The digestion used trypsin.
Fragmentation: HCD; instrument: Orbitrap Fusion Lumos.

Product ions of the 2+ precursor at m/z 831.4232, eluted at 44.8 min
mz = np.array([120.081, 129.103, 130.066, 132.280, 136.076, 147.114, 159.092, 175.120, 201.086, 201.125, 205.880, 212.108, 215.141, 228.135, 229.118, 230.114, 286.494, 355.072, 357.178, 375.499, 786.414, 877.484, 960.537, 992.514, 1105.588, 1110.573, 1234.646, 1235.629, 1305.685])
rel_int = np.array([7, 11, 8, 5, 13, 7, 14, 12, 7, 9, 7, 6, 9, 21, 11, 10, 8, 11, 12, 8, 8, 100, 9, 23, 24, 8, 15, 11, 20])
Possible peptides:
- GAVEAELDPVEYTLR (prob. 99%)
Modified residues: none | Chemical formula: C73H116N18O26 | Monoisotopic mass: 1660.8308 Da | Matched intensity: 67% | Cleavages seen: 7 of 14 | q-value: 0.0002 | Order not shown by the fragments: G1-V3, P9-L14
Assignments:
136.08 imm Y
175.12 y1
201.09 internal EA
201.13 internal VE-CO
215.14 internal TL
228.14 b3
229.12 internal VE
357.18 b4
877.48 y7
992.51 y8
1105.59 y9
1234.65 y10
1305.69 y11